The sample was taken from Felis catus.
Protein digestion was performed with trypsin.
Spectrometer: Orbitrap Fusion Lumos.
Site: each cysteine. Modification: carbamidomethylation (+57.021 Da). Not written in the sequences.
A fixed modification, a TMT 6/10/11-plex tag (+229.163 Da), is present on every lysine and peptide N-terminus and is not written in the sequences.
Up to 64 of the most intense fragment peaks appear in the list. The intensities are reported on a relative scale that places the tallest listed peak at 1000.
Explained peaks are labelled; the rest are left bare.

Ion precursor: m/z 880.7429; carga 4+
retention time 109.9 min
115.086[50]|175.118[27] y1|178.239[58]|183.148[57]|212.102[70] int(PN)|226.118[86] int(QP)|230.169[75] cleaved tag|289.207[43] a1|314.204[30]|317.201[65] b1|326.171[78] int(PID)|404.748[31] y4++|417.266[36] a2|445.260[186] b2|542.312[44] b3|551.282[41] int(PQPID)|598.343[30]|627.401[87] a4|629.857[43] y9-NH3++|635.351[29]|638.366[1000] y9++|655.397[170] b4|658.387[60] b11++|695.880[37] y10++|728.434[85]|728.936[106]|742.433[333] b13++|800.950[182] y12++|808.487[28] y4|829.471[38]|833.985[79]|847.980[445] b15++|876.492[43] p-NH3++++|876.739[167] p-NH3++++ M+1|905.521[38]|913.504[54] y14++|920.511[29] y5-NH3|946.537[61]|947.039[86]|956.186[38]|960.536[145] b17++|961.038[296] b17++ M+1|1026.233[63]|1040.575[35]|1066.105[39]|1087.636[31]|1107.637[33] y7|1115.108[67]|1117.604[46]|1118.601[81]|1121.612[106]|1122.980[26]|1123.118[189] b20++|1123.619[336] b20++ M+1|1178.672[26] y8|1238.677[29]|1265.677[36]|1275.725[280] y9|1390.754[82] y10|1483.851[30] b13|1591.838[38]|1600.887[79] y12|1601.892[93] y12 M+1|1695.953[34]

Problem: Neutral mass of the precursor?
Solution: Taking the proton mass 1.00728 off the m/z and then multiplying by 4 gives 3518.942 Da.

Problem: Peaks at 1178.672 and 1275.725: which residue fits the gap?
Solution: The gap comes to 97.053. The residue that fits is proline (P), residue mass 97.053.

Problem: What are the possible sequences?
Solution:
  SQPIPGPRPVGPAPNPQPIDPAGLEEFKR (confidence 0.99)